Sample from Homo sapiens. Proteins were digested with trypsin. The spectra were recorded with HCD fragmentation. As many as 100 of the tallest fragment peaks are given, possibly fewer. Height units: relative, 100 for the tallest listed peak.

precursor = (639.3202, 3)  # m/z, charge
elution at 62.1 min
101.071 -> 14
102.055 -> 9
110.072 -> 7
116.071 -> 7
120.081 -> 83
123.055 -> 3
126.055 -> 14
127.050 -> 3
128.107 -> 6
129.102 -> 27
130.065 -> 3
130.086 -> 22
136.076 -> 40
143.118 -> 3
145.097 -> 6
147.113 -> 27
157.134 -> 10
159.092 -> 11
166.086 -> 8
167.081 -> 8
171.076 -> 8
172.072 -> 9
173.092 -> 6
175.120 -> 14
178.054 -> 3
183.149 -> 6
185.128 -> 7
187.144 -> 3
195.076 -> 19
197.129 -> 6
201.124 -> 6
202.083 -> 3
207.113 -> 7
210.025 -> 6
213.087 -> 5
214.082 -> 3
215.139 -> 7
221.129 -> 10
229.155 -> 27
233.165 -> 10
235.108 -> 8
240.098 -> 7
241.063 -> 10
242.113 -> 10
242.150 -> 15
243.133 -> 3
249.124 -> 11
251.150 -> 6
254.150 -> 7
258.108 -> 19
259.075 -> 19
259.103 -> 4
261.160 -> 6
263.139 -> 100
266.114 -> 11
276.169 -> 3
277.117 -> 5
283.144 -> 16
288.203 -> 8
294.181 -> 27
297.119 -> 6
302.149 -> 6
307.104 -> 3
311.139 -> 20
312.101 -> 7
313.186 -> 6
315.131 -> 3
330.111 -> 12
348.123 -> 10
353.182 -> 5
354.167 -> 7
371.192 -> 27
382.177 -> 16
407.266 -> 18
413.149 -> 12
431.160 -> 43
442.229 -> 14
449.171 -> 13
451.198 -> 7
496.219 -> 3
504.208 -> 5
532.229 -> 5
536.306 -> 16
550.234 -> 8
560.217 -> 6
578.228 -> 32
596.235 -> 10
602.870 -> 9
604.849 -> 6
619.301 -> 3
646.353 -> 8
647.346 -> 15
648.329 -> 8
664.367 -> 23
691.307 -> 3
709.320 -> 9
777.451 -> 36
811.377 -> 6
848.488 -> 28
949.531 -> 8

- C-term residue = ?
  Lysine (K)

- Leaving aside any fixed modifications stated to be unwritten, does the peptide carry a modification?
  Yes. To report: acetylation on the N-terminus and oxidation on M1.

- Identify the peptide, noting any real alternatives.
  (ac)-M(ox)ASTFIGNSTAIQELFK (0.99)

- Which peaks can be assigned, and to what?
  147.113 y1 | 294.181 y2 | 407.266 y3 | 536.306 y4 | 664.367 y5 | 777.451 y6 | 848.488 y7 | 949.531 y8 | 348.123 b3 | 449.171 b4 | 596.235 b5 | 709.320 b6 | 129.102 y1-18 | 130.086 y1-17 | 276.169 y2-18 | 646.353 y5-18 | 647.346 y5-17 | 330.111 b3-18 | 431.160 b4-18 | 578.228 b5-18 | 691.307 b6-18 | 259.103 internal GNS | 313.186 internal AIQ | 353.182 internal IQE-18 | 371.192 internal IQE | 442.229 internal AIQE | 101.071 Q immonium | 102.055 E immonium | 120.081 F immonium

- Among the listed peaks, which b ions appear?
  b3, b4, b5 and b6.

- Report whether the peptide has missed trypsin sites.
  None present.

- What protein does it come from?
  Tubulin beta-6 chain (TUBB6, Q9BUF5), residues 363 to 379.

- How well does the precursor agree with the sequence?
  Against the calculated m/z of 639.3205, the error is -0.5 ppm.